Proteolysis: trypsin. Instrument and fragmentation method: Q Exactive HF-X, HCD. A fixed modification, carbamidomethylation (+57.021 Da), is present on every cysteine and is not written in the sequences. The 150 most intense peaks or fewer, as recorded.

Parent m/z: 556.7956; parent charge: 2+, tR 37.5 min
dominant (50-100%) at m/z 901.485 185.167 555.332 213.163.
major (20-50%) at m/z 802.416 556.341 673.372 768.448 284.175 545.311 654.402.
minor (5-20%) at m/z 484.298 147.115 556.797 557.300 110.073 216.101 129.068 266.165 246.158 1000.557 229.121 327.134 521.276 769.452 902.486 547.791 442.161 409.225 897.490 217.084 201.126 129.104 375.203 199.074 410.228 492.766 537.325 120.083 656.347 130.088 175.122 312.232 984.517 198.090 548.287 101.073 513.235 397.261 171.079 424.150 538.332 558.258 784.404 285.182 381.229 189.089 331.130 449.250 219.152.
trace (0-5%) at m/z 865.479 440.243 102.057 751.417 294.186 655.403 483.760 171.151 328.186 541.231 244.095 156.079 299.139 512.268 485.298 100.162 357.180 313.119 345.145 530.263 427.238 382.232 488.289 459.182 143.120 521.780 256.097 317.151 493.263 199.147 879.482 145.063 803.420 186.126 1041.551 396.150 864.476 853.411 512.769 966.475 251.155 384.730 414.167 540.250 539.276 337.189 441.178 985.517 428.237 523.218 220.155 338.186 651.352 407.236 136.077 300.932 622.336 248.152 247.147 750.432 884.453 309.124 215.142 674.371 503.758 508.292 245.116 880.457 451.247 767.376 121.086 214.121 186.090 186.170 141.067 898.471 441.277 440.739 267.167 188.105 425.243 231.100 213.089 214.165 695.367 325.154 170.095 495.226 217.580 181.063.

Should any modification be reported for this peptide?
Modifications to report: none.

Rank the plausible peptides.
#1 AGSENVASLHK (confidence 0.99)

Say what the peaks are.
* 101.073 = a2
* 102.057 = imm(E)
* 110.073 = imm(H)
* 129.068 = b2
* 129.104 = y1-H2O
* 130.088 = y1-NH3
* 147.115 = y1
* 188.105 = a3
* 198.090 = b3-H2O
* 216.101 = b3
* 266.165 = y2-H2O
* 267.167 = y2-H2O iso1
* 284.175 = y2
* 285.182 = y2 iso1
* 313.119 = int. SEN-H2O
* 317.151 = a4
* 327.134 = b4-H2O
* 331.130 = int. SEN
* 338.186 = int. SLH
* 345.145 = b4
* 384.730 = y7^2+
* 397.261 = y3
* 409.225 = int. ASLH
* 440.243 = y8-H2O^2+
* 440.739 = y8-NH3^2+
* 441.178 = b5-H2O
* 442.161 = b5-NH3
* 449.250 = y8^2+
* 483.760 = y9-H2O^2+
* 484.298 = y4
* 485.298 = y4 iso1
* 492.766 = y9^2+
* 493.263 = y9^2+ iso1
* 512.268 = y10-H2O^2+
* 512.769 = y10-H2O^2+ iso1
* 521.276 = y10^2+
* 521.780 = y10^2+ iso1
* 537.325 = y5-H2O
* 540.250 = b6-H2O
* 541.231 = b6-NH3
* 547.791 = precursor-H2O^2+
* 556.797 = precursor^2+
* 557.300 = precursor^2+ iso1
* 654.402 = y6
* 655.403 = y6 iso1
* 750.432 = y7-H2O
* 751.417 = y7-NH3
* 768.448 = y7
* 769.452 = y7 iso1
* 879.482 = y8-H2O
* 880.457 = y8-NH3
* 897.490 = y8
* 966.475 = b10
* 984.517 = y9
* 985.517 = y9 iso1
* 1041.551 = y10

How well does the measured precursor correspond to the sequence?
From the calculated m/z, 556.7884, an error of +13.0 ppm follows.

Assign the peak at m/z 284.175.
The signal at m/z 284.175 is annotated y2: the last 2 residues (HK), charge 1+.

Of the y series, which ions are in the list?
y1, y2, y3, y4, y6, y7, y8, y9 and y10.

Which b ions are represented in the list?
b2, b3, b4 and b10.